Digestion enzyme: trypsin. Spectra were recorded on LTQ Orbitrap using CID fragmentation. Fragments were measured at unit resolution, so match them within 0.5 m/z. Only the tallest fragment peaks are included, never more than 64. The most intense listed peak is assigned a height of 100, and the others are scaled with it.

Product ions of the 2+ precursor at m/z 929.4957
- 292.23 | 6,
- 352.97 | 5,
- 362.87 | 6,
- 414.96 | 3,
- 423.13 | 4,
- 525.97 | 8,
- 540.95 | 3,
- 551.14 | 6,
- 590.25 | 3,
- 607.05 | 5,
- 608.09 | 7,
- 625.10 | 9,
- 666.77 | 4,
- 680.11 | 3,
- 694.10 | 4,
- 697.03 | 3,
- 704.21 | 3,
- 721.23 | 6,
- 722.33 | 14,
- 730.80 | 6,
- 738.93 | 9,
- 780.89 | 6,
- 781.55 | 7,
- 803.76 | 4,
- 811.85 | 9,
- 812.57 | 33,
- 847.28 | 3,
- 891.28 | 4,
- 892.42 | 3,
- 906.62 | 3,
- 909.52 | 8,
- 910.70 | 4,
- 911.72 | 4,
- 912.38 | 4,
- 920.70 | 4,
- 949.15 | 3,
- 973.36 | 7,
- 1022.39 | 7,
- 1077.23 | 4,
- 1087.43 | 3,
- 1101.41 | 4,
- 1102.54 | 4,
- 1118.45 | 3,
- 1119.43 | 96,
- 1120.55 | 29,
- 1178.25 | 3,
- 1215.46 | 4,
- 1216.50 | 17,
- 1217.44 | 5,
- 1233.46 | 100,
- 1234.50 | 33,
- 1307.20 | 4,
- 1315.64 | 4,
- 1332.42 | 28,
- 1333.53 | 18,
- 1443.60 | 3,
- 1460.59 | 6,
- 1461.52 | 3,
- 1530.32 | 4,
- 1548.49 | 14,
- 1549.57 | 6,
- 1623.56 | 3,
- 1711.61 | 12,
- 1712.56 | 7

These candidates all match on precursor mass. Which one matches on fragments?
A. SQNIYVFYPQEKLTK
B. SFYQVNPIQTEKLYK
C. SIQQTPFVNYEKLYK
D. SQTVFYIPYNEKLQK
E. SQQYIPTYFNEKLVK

Result: B, SFYQVNPIQTEKLYK. Matches (b and y ions) = 1 for A, 23 for B, 7 for C, 2 for D and 2 for E.

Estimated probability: 99%
Assigned peaks: {"423.13": "y3", "525.97": "b4", "551.14": "y4", "607.05": "b5-H2O", "608.09": "b5-NH3", "625.10": "b5", "666.77": "y11++", "680.11": "y5", "721.23": "b6-H2O", "730.80": "y12++", "738.93": "b6", "812.57": "y13++", "891.28": "y7-H2O", "892.42": "y7-H2O iso1", "909.52": "y7", "910.70": "y7 iso1", "949.15": "b8", "1022.39": "y8", "1077.23": "b9", "1101.41": "y9-H2O", "1102.54": "y9-NH3", "1119.43": "y9", "1120.55": "y9 iso1", "1178.25": "b10", "1215.46": "y10-H2O", "1216.50": "y10-NH3", "1217.44": "y10-NH3 iso1", "1233.46": "y10", "1234.50": "y10 iso1", "1315.64": "y11-NH3", "1332.42": "y11", "1333.53": "y11 iso1", "1443.60": "y12-NH3", "1460.59": "y12", "1461.52": "y12 iso1", "1548.49": "b13", "1549.57": "b13 iso1", "1623.56": "y13", "1711.61": "b14", "1712.56": "b14 iso1"}